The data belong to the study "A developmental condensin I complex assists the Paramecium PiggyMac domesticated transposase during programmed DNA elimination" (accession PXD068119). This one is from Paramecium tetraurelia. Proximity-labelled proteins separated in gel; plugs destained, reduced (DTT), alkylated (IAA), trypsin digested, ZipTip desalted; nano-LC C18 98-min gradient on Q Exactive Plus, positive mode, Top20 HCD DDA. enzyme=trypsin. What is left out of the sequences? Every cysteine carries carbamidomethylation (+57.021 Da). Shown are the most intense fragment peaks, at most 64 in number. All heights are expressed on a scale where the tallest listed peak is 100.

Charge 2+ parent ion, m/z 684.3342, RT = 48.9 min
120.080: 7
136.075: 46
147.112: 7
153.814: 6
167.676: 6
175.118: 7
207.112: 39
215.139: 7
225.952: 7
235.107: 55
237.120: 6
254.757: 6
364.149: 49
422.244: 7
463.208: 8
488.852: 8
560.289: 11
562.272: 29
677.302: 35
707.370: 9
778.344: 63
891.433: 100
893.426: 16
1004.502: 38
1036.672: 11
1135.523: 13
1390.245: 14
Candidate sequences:
#1 YAEILTDVCQR [99%]
Elemental formula: C58H94N16O20S; Bonds covered: 8 of 10
Assigned peaks: 136.08 = imm. Y; 175.12 = y(1); 207.11 = a(2); 215.14 = int. LT; 235.11 = b(2); 364.15 = b(3); 463.21 = y(3); 562.27 = y(4); 677.30 = y(5); 778.34 = y(6); 891.43 = y(7); 1004.50 = y(8)